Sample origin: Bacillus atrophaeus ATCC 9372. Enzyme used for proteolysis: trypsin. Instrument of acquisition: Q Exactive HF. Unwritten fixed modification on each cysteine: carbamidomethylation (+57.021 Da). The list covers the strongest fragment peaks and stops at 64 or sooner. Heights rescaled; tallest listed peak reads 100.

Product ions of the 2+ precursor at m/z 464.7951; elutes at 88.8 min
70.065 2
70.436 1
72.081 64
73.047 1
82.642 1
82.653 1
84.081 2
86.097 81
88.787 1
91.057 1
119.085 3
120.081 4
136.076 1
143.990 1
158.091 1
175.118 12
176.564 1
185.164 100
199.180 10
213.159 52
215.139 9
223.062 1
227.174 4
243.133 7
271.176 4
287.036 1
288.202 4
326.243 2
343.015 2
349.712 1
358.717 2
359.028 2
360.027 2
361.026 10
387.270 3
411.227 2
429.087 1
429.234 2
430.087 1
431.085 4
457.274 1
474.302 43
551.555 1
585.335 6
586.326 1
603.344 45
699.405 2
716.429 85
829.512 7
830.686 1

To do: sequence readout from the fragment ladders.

Precursor m/z 464.7951, charge 2+, neutral mass 927.576 Da.

In the y series, reading runs from the C-terminus and begins at water plus a proton (19.018):
y1 175.118: +156.100 = R
y2 288.202: +113.084 = L/I
y3 387.270: +99.068 = V
y4 474.302: +87.032 = S
y5 603.344: +129.042 = E
y6 716.429: +113.085 = L/I
y7 829.512: +113.083 = L/I
Taking the last y ion from MH+ leaves 99.07 = V

The b ladder begins at 1.007 (a proton) and is read from the N-terminus:
b2 213.159: +212.152 = a gap consistent with L/I + V
b3 326.243: +113.084 = L/I

The peptide comes out as VLLESVLR, calculated mass 927.575 Da. The masses do not tell L from I, so that choice is not read from the ladders.

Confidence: high, 99%
Fragment annotation: 175.118: y1 | 288.202: y2 | 387.270: y3 | 474.302: y4 | 603.344: y5 | 716.429: y6 | 358.717: y6(2+) | 829.512: y7 | 213.159: b2 | 326.243: b3 | 158.091: y1-NH3 | 271.176: y2-NH3 | 457.274: y4-NH3 | 585.335: y5-H2O | 699.405: y6-NH3 | 349.712: y6-H2O(2+) | 185.164: a2 | 199.180: internal LL-CO | 215.139: internal LE-CO | 227.174: internal LL | 243.133: internal LE | 429.234: internal LESV | 72.081: immonium V | 86.097: immonium L/I